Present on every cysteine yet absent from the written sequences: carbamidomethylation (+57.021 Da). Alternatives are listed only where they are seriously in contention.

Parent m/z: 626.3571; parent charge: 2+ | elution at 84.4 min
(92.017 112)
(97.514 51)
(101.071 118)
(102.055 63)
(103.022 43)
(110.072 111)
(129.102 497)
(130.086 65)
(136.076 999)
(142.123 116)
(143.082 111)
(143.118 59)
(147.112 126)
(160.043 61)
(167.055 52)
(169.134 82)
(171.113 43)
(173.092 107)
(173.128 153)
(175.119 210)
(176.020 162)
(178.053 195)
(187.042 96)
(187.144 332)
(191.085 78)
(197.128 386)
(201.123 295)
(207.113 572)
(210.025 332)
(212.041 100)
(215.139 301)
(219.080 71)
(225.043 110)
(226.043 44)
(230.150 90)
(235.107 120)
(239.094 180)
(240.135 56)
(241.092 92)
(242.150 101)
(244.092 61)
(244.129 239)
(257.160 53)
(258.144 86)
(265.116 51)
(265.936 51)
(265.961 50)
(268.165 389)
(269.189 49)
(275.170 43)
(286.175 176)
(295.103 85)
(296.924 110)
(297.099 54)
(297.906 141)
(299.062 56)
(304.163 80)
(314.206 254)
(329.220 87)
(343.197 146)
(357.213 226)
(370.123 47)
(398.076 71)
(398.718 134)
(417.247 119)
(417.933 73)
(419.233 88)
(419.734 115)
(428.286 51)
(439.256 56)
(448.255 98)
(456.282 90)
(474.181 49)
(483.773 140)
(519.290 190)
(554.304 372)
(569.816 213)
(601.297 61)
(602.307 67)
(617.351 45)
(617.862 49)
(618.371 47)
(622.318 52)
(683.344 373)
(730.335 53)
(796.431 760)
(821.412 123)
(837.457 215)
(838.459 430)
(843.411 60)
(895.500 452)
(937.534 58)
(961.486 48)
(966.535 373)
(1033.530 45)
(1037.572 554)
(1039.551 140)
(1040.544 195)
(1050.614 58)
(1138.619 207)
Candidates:
1. ITAAVIEHLER, 99%
Calculated monoisotopic mass: 1250.6983 Da | Bond coverage: 10 of 10 | Neutral mass: 1250.700 Da | Residues whose order the peaks leave open: none
Ions assigned: {"102.055": "immonium E", "110.072": "immonium H", "143.082": "int(AA)", "143.118": "int(AV-CO)", "171.113": "int(AV)", "173.092": "int(TA)", "175.119": "y1", "187.144": "a2", "197.128": "b2-H2O", "215.139": "b2", "242.150": "int(AAV)", "244.129": "int(TAA)", "268.165": "b3-H2O", "286.175": "b3", "304.163": "y2", "329.220": "a4", "343.197": "int(TAAV)", "357.213": "b4", "398.718": "y6++", "417.247": "y3", "428.286": "a5", "448.255": "y7++", "456.282": "b5", "483.773": "y8++", "519.290": "y9++", "554.304": "y4", "569.816": "y10++", "617.351": "precursor-H2O++", "683.344": "y5", "796.431": "y6", "895.500": "y7", "966.535": "y8", "1037.572": "y9", "1138.619": "y10"}

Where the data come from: Organisms in this study: Homo sapiens and Mus musculus. Proteins were digested with trypsin. The data come from Q Exactive.